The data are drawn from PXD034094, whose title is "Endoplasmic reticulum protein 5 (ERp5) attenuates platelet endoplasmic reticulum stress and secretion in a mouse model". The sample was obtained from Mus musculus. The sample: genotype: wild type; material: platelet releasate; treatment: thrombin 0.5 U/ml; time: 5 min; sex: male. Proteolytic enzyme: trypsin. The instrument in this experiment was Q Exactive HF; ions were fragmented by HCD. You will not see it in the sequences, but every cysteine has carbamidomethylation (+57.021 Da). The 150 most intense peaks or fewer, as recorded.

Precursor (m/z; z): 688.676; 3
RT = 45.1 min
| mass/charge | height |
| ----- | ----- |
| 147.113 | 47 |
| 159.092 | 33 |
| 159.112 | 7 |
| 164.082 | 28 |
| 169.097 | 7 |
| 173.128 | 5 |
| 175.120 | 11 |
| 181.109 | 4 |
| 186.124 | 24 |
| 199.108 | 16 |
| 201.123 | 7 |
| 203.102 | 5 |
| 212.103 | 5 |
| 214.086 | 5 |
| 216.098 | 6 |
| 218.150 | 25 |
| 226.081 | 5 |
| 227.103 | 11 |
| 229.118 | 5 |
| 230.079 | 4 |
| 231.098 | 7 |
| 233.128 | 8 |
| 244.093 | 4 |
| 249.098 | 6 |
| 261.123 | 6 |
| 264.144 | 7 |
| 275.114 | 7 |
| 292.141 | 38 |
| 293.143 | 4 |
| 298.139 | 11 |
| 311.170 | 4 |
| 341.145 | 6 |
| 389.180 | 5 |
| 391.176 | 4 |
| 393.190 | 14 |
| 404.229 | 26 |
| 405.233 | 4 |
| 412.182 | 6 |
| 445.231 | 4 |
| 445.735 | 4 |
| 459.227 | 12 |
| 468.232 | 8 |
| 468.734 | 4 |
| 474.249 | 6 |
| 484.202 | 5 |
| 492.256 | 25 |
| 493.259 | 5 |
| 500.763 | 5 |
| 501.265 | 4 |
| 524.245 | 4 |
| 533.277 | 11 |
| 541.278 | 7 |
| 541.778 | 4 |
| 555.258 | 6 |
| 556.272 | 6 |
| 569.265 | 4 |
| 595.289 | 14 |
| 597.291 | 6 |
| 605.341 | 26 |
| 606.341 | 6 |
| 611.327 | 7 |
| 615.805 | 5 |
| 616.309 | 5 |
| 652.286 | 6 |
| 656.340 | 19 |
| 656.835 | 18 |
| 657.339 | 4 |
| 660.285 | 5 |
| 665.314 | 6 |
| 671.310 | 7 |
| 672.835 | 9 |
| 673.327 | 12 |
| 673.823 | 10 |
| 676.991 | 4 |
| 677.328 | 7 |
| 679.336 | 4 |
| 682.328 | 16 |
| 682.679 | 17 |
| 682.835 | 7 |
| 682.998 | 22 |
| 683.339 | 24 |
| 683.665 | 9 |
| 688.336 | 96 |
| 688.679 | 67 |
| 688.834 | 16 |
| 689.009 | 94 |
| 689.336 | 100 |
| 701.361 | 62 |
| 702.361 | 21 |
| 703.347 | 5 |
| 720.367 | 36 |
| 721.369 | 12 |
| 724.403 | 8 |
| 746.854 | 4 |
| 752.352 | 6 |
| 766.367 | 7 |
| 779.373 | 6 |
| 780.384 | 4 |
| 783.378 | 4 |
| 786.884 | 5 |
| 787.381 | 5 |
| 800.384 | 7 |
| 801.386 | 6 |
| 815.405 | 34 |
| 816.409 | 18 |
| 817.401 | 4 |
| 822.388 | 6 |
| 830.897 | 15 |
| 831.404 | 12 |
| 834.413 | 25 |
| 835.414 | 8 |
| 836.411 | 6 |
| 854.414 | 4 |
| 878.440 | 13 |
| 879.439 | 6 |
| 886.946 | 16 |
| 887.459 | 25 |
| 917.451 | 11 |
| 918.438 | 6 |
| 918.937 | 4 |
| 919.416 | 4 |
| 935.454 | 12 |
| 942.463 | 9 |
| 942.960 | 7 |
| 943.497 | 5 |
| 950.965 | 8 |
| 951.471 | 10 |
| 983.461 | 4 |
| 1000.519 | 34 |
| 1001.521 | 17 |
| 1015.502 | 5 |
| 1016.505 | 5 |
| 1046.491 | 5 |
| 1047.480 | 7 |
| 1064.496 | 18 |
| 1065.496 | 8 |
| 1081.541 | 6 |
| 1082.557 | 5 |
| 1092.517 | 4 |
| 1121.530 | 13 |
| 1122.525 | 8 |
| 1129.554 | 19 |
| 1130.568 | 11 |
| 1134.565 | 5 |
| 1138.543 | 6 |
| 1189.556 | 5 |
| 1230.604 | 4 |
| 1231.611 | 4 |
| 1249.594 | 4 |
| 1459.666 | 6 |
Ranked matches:
1. (+26)-HQTVLDNTEGKNPAEWAK | 0.60
2. another sequence or form | 0.40
Observed mass: 2063.006 Da
Peak identities: 689.009: p+++ 13C, 688.679: p+++, 701.361: y6, 147.113: y1, 292.141: b2, 720.367: b6, 1000.519: y9, 815.405: y7, 159.092: immonium W, 164.082: b1, 605.341: b5, 404.229: y3, 218.150: y2, 834.413: b7, 492.256: b4, 186.124: int(GK), 682.998: p-NH3+++, 702.361: y6 13C, 1129.554: y10, 816.409: y7 13C, 1064.496: b9, 1001.521: y9 13C, 682.679: p-H2O+++, 682.328: b12++, 886.946: y16++, 830.897: b15++, 393.190: b3, 1121.530: b10, 878.440: y16-NH3++, 459.227: b8-H2O++, 831.404: b15++ 13C, 935.454: b8, 673.327: b12-H2O++, 721.369: b6 13C, 917.451: b8-H2O, 533.277: y4, 298.139: int(PAE), 673.823: b12-H2O++ 13C, 951.471: y17++ 13C, 672.835: y12++, 942.463: y17-NH3++, 1065.496: b9 13C, 950.965: y17++, 835.414: b7 13C, 1122.525: b10 13C, 468.232: b8++, 682.835: b12++ 13C, 942.960: y17-NH3++ 13C, 201.123: y2-NH3, 1047.480: b9-NH3, 275.114: b2-NH3, 766.367: b14++, 169.097: int(PA), 264.144: a2, 231.098: int(TE), 412.182: int(NPAE), 606.341: b5 13C, 555.258: int(PAEWA), 474.249: b4-H2O, 216.098: int(NT), 556.272: y10-H2O++, 836.411: b7 13C2, 918.438: b8-NH3, 822.388: b15-NH3++, 1459.666: y13, 1046.491: b9-H2O, 787.381: y14++ 13C, 500.763: y9++, 703.347: b6-NH3, 203.102: int(TE-CO), 943.497: y8, 615.805: y11++, 212.103: int(NP), 229.118: int(LD), 786.884: y14++, 493.259: b4 13C, 616.309: y11++ 13C, 1231.611: b11-H2O, 1230.604: y11, 501.265: y9++ 13C, 230.079: int(DN), 524.245: b9-NH3++, 468.734: b8++ 13C, 405.233: y3 13C, 293.143: b2 13C